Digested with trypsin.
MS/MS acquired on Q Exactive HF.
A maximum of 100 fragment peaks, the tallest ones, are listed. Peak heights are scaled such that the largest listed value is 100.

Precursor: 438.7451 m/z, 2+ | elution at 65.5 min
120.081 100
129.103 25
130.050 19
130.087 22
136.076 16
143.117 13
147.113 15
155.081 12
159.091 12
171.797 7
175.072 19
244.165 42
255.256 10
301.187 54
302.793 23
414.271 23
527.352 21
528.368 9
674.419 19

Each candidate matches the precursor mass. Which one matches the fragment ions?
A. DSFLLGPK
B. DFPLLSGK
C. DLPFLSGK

It is A, DSFLLGPK. Matched b and y fragment ions: 6 for A, 1 for B and 1 for C.

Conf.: firm
Annotation: imm. F at 120.081, y(1)-H2O at 129.103, y(1)-NH3 at 130.087, y(1) at 147.113, int GP at 155.081, a(2) at 175.072, y(2) at 244.165, y(3) at 301.187, y(4) at 414.271, y(5) at 527.352, y(6) at 674.419